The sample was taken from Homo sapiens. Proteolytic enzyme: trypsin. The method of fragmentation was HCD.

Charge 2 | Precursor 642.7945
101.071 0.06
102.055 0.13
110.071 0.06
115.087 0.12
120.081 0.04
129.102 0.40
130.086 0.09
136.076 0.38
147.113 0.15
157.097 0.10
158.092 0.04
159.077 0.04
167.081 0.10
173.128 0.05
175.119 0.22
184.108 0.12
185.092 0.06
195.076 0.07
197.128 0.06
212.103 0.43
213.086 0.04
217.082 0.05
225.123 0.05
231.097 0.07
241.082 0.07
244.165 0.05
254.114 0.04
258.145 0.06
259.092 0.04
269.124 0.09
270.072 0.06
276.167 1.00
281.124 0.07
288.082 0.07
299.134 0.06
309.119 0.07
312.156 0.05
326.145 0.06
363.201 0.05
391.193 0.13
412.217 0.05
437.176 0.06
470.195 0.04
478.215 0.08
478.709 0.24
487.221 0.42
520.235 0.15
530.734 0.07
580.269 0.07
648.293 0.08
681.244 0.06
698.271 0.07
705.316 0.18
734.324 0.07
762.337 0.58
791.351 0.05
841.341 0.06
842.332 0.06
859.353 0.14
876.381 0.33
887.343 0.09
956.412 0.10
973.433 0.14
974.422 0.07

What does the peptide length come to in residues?
12 residues long.

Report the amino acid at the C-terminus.
R, that is, arginine.

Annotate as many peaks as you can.
101.07 Q immonium; 102.06 E immonium; 157.10 internal-SP-CO; 158.09 y1-NH3; 167.08 internal-SP-H2O; 175.12 y1; 184.11 internal-PN-CO; 185.09 internal-SP; 197.13 a2; 212.10 internal-PN; 217.08 internal-DT; 225.12 b2; 269.12 internal-PNG; 276.17 y2; 281.12 internal-SPN-H2O; 299.13 internal-SPN; 312.16 b3; 326.15 internal-PNGG; 391.19 y3; 412.22 internal-LSPN; 478.22 y9-H2O++; 478.71 y9-NH3++; 487.22 y9++; 520.24 y4; 530.73 y10++; 580.27 b6; 648.29 y5; 705.32 y6; 762.34 y7; 859.35 y8-NH3; 876.38 y8; 956.41 y9-NH3; 973.43 y9

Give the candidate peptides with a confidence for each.
1. [-17.0265]-QLSPNGGQEDTR 99%